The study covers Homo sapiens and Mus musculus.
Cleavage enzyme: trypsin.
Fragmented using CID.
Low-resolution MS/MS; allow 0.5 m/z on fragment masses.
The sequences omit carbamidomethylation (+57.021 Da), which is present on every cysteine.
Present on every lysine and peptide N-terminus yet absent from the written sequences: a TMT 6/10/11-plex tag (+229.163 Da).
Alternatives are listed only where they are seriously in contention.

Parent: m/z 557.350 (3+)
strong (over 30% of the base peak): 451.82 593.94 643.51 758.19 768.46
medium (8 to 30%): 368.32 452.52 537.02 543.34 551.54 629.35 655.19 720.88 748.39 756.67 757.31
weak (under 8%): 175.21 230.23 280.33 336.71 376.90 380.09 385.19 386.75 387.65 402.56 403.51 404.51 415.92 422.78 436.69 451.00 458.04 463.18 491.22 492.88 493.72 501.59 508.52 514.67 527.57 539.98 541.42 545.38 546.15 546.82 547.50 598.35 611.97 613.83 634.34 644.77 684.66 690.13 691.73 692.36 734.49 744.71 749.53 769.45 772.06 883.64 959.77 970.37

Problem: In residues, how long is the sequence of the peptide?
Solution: The peptide has 12 residues.

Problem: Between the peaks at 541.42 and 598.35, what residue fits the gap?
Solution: For a gap of 56.93, the match is glycine (G), with residue mass 57.02.

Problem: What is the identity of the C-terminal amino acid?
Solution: Arginine, symbol R.

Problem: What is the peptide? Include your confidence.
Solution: KISDLGGGVPLR (confident, 99%)

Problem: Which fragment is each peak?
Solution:
- y1, 175.21
- y3-NH3, 368.32
- b4++, 451.82
- b6++, 537.02
- y5, 541.42
- precursor-H2O+++, 551.54
- b8++, 593.94
- y6, 598.35
- b9++, 643.51
- y7, 655.19
- b11++, 748.39
- y8, 768.46
- y10, 970.37

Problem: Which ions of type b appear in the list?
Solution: b4, b6, b8, b9 and b11.

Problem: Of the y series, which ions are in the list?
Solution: y1, y5, y6, y7, y8 and y10.

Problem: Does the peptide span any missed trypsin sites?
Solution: 1 in total, after K1.

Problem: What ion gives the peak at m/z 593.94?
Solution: mz=593.94; ion=b8++; description=the first 8 residues (KISDLGGG), charge 2+